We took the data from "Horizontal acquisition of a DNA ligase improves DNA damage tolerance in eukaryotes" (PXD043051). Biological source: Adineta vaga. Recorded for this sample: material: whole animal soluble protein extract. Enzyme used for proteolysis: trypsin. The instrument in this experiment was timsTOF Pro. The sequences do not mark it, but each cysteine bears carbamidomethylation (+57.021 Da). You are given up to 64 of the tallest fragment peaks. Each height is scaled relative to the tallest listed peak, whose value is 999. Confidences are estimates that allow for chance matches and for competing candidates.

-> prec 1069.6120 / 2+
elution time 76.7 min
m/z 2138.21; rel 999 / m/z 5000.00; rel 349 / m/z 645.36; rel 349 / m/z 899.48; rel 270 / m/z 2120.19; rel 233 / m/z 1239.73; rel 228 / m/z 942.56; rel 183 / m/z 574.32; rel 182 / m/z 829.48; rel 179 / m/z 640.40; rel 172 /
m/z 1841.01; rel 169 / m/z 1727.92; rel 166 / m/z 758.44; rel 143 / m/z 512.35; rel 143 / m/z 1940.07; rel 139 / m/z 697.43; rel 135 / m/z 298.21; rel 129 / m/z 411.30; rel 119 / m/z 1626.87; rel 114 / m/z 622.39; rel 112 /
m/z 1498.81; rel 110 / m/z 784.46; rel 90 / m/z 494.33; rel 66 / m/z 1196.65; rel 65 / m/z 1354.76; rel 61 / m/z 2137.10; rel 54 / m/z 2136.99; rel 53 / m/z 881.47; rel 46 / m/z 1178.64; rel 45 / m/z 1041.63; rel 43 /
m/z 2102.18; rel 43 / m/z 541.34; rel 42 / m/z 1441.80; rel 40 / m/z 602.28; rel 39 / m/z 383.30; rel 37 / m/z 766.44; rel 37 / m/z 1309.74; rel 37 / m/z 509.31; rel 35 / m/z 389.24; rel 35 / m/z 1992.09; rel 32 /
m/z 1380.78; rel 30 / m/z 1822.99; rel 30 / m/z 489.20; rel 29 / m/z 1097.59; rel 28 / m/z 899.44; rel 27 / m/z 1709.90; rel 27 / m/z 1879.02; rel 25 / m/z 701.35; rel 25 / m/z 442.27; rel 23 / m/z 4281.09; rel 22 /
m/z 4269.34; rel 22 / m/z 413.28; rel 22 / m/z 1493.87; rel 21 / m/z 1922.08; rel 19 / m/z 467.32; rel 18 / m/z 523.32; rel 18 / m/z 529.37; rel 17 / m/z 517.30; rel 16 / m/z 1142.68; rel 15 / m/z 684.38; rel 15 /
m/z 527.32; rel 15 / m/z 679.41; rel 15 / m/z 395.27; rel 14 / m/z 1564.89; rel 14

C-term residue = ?
That is lysine (K).

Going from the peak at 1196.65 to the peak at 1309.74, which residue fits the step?
Gap: 113.09 | Match: leucine or isoleucine (L/I) | Residue mass: 113.08

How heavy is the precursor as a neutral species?
Multiplying (m/z − 1.00728) by 2 gives a neutral mass of 2137.209 Da.

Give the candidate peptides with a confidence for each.
VVVITQGSDPTVLAIAGQEIK
Estimated confidence: 99%
Close rivals: none found

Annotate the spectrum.
298.21 (b3); 383.30 (a4); 389.24 (y3); 411.30 (b4); 413.28 (int VVIT); 442.27 (int VITQ); 494.33 (b5-H2O); 512.35 (b5); 517.30 (y4); 574.32 (y5); 622.39 (b6-H2O); 640.40 (b6); 645.36 (y6); 679.41 (b7-H2O); 697.43 (b7); 758.44 (y7); 766.44 (b8-H2O); 784.46 (b8); 829.48 (y8); 881.47 (b9-H2O); 899.48 (b9); 942.56 (y9); 1041.63 (y10); 1097.59 (b11); 1142.68 (y11); 1178.64 (b12-H2O); 1196.65 (b12); 1239.73 (y12); 1309.74 (b13); 1354.76 (y13); 1380.78 (b14); 1441.80 (y14); 1493.87 (b15); 1498.81 (y15); 1564.89 (b16); 1626.87 (y16); 1709.90 (y17-H2O); 1727.92 (y17); 1822.99 (y18-H2O); 1841.01 (y18); 1879.02 (b19); 1922.08 (y19-H2O); 1940.07 (y19); 1992.09 (b20); 2138.21 (p)

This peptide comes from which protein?
Adenosine kinase (B2ZF68), residues 272 to 292; the same sequence is also encoded elsewhere (other genes: 1).